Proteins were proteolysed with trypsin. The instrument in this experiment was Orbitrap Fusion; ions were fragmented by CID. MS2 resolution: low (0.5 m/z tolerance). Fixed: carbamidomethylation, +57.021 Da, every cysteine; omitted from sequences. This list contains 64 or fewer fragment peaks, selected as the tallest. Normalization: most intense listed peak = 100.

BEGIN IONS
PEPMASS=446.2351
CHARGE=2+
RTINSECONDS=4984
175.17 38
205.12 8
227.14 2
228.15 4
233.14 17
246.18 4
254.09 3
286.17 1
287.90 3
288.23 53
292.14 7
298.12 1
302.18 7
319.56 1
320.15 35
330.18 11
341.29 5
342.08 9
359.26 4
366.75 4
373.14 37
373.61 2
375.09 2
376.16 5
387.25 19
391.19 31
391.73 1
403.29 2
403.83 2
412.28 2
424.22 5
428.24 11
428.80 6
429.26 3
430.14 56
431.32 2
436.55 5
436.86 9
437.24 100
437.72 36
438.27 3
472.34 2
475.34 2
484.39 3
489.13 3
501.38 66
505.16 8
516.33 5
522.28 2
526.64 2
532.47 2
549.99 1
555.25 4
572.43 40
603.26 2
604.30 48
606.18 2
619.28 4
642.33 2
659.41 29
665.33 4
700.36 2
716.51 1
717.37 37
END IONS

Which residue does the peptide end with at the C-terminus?
R, that is, arginine.

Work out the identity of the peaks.
175.17 is y1 +R; 288.23 is y2 +L; 387.25 is y3 +V; 501.38 is y4 +N; 572.43 is y5 +A; 659.41 is y6 +S; 330.18 is y6(2+); 233.14 is b2 +[+27.9949]-GF; 320.15 is b3 +S; 391.19 is b4 +A; 505.16 is b5 +N; 604.30 is b6 +V; 717.37 is b7 +L; 484.39 is y4-NH3; 302.18 is b3-H2O; 373.14 is b4-H2O; 700.36 is b7-NH3; 205.12 is a2; 292.14 is a3; 437.24 is precursor-H2O(2+)

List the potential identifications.
[+27.9949]-GFSANVLR
Confidence: probable, 90%
Other candidates: none in contention

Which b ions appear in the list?
b2, b3, b4, b5, b6 and b7.